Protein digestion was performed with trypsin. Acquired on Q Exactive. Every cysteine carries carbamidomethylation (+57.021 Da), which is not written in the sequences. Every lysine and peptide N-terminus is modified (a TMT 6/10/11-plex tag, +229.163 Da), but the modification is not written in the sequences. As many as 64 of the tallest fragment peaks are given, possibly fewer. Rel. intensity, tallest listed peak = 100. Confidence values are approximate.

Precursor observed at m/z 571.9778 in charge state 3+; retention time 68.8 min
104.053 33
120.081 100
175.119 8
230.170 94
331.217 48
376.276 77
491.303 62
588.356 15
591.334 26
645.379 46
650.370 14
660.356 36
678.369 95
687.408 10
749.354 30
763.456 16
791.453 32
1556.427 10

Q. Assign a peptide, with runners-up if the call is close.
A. TPYSIMFGPDK
Probability correct: 0.99

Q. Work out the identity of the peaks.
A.
ion	m/z
M immonium	104.05
F immonium	120.08
tag ion	230.17
b1	331.22
y1	376.28
y2	491.30
y3	588.36
b3	591.33
y4	645.38
a4	650.37
b4-H2O	660.36
b4	678.37
a5	763.46
b5	791.45

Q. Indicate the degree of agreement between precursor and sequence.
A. Referenced to the computed m/z of 571.9811, the error is -5.7 ppm.

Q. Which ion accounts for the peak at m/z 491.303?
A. The annotation at m/z 491.303 is y2, which stands for the last 2 residues (DK), charge 1+.

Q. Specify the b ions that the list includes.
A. b1, b3, b4 and b5.